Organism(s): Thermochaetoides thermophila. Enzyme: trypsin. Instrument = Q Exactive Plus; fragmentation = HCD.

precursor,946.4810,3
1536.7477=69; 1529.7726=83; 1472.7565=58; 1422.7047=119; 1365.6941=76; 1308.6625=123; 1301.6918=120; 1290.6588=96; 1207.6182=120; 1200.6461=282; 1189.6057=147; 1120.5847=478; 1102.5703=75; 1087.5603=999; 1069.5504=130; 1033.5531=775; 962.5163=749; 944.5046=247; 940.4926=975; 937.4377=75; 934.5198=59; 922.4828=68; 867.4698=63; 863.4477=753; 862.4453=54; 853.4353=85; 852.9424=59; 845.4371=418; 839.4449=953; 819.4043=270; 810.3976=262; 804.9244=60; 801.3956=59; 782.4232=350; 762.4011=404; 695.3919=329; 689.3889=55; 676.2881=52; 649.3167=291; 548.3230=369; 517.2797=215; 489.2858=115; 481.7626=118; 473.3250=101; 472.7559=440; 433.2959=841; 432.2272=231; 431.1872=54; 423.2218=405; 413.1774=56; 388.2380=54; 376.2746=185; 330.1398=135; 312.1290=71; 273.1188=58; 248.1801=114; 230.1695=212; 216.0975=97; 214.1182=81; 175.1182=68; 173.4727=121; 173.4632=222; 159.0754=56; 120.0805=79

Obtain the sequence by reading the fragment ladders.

The precursor ion (m/z 946.4810, charge 3+) has a neutral mass of 2836.421 Da.

y-ion series, C-terminus onward, starting at 19.018 (water plus a proton):
y1 376.2746: +357.2568 = K(+229.16)
y2 433.2959: +57.0213 = G
y3 548.3230: +115.0271 = D
y4 695.3919: +147.0689 = F
y5 782.4232: +87.0313 = S
y6 839.4449: +57.0217 = G
y7 940.4926: +101.0477 = T
y8 1087.5603: +147.0677 = F
y9 1200.6461: +113.0858 = L/I
y10 1301.6918: +101.0457 = T
y12 1472.7565: +171.0647 = a mass that would fit G + N
y13 1529.7726: +57.0161 = G
From the last y ion to the whole peptide (MH+): 1307.66 = a stretch of undetermined residues

The b series goes from the N-terminus, and its starting value is a proton (1.007):
b2 388.2380: +387.2307 = a mass that would fit A + S, or G + T, after taking off the terminal +229.16
b3 489.2858: +101.0478 = T
b4 649.3167: +160.0309 = C(+57.02)
b5 762.4011: +113.0844 = L/I
b6 863.4477: +101.0466 = T
b7 962.5163: +99.0686 = V
b8 1033.5531: +71.0368 = A
b9 1120.5847: +87.0316 = S
b10 1207.6182: +87.0335 = S
b11 1308.6625: +101.0443 = T
b12 1365.6941: +57.0316 = G
b13 1422.7047: +57.0106 = G
b14 1536.7477: +114.0430 = N

From these steps alone: {387.2307}TC[Carbamidomethyl]LTVASSTGGNTLFTGSFDGK[TMT6plex]. L = Leu or Ile.

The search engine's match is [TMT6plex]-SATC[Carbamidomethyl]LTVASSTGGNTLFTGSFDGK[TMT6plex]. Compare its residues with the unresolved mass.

387.2307 = [TMT6plex]-SA (calculated 387.232)
Whole peptide: calculated 2836.432 Da, measured 2836.421.

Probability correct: 0.99
Fragment ions: 120.0805 [Imm-F], 159.0754 [internal AS], 216.0975 [internal NT], 230.1695 [whole tag], 273.1188 [internal GNT], 330.1398 [internal TGGN], 376.2746 [y1], 388.2380 [b2], 433.2959 [y2], 489.2858 [b3], 548.3230 [y3], 649.3167 [b4], 695.3919 [y4], 762.4011 [b5], 782.4232 [y5], 839.4449 [y6], 845.4371 [b6-H2O], 863.4477 [b6], 922.4828 [y7-H2O], 934.5198 [a7], 940.4926 [y7], 944.5046 [b7-H2O], 962.5163 [b7], 1033.5531 [b8], 1069.5504 [y8-H2O], 1087.5603 [y8], 1102.5703 [b9-H2O], 1120.5847 [b9], 1189.6057 [b10-H2O], 1200.6461 [y9], 1207.6182 [b10], 1290.6588 [b11-H2O], 1301.6918 [y10], 1308.6625 [b11], 1365.6941 [b12], 1422.7047 [b13], 1472.7565 [y12], 1529.7726 [y13], 1536.7477 [b14]